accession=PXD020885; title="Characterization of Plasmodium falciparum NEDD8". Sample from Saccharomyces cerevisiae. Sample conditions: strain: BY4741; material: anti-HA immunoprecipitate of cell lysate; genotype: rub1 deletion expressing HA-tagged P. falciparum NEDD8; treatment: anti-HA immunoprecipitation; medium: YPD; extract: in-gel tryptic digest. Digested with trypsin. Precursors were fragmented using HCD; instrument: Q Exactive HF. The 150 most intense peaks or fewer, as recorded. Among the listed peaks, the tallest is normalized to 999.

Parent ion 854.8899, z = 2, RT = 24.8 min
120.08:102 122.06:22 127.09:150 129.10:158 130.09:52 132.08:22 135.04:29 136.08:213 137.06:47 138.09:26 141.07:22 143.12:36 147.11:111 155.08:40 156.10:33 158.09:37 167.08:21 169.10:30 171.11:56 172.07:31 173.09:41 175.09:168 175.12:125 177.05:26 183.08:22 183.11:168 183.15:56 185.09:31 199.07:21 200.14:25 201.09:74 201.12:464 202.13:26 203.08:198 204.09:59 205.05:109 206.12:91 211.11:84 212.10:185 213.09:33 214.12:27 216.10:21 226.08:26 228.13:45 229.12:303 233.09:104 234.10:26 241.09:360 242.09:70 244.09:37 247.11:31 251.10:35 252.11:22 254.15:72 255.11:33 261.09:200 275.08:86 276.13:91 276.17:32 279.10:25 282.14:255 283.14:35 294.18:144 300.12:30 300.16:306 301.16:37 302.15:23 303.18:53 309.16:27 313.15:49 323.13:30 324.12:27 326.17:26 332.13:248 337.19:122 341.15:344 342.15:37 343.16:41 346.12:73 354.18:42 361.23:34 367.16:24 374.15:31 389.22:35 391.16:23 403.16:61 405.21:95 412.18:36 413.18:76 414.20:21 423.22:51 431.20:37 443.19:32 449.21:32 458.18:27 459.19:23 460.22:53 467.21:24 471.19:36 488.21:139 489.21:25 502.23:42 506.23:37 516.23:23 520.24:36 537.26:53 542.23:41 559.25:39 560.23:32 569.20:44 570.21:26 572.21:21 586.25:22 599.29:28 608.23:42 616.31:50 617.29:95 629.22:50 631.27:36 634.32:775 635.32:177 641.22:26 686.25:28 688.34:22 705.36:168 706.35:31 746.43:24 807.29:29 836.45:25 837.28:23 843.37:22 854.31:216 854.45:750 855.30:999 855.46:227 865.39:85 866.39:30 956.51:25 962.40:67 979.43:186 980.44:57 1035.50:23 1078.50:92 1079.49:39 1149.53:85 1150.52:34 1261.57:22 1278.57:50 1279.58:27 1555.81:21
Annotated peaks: 147.11: y1, 294.18: y2, 423.22: y3, 537.26: y4, 634.32: y5, 705.36: y6, 865.39: y7, 979.43: y8, 1078.50: y9, 1149.53: y10, 1278.57: y11, 229.12: b2, 300.16: b3, 431.20: b4, 560.23: b5, 631.27: b6, 129.10: y1-H2O, 130.09: y1-NH3, 276.17: y2-H2O, 405.21: y3-H2O, 520.24: y4-NH3, 616.31: y5-H2O, 617.29: y5-NH3, 688.34: y6-NH3, 962.40: y8-NH3, 1261.57: y11-NH3, 211.11: b2-H2O, 282.14: b3-H2O, 413.18: b4-H2O, 542.23: b5-H2O, 201.12: a2, 143.12: int VA-CO, 169.10: int AP, 171.11: int VA, 175.09: int AM-CO, 203.08: int AM, 212.10: int PN, 214.12: int VN, 216.10: int NE-CO, 226.08: int NE-H2O, 233.09: int ME-CO, 244.09: int NE, 261.09: int ME, 275.08: int NC[Carbamidomethyl], 283.14: int APN, 323.13: int PNE-H2O, 332.13: int AME, 341.15: int PNE, 346.12: int NC[Carbamidomethyl]A, 374.15: int VNC[Carbamidomethyl], 391.16: int NEF, 403.16: int AMEA, 412.18: int APNE, 414.20: int EAVN, 488.21: int PNEF, 120.08: imm. F, 202.13: a2 13C, 204.09: int AM 13C, 234.10: int ME-CO 13C, 301.16: b3 13C, 342.15: int PNE 13C, 635.32: y5 13C, 866.39: y7 13C, 980.44: y8 13C, 1279.58: y11 13C
Candidate peptides:
  EVAMEAVNC[Carbamidomethyl]APNEFK 99%
Elemental formula: C72H113N19O25S2 | Intensity explained: 53% | Cleavages seen: 13 of 14 | Taxon: Saccharomyces cerevisiae | Observed mass: 1707.765 Da | Residues the ladder does not order: E1-V2